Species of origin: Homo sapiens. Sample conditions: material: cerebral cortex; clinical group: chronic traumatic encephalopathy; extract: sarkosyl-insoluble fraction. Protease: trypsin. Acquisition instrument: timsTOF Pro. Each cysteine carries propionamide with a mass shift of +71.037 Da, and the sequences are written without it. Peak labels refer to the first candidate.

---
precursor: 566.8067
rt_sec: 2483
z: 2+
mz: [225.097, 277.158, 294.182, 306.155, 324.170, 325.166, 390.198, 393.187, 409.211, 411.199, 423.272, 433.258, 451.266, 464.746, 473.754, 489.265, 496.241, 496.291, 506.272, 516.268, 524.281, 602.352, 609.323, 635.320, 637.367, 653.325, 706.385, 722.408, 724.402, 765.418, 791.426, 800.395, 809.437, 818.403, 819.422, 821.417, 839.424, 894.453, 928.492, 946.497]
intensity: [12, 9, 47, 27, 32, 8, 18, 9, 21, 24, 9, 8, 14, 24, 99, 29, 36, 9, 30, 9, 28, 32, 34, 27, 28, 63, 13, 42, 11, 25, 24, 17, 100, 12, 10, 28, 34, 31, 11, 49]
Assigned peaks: 294.182 y2 | 409.211 y3 | 496.241 y4 | 609.323 y5 | 722.408 y6 | 809.437 y7 | 946.497 y8 | 473.754 y8^2 | 324.170 b3 | 411.199 b4 | 524.281 b5 | 637.367 b6 | 724.402 b7 | 839.424 b8 | 277.158 y2-17 | 791.426 y7-18 | 928.492 y8-18 | 464.746 y8-18^2 | 306.155 b3-18 | 393.187 b4-18 | 506.272 b5-18 | 706.385 b7-18 | 821.417 b8-18 | 496.291 a5 | 225.097 int HS | 451.266 int HSLI
Putative peptide: SVHSLISDFK
Estimated confidence: confident, 99%
Other candidates: nothing close
Mods: none; Matched intensity: 73%; Cleavages seen: 7 of 9; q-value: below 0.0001; Protein's organism: Homo sapiens; Precursor neutral mass: 1131.599 Da; Order not fixed by the main ion series: S1-V2, F9-K10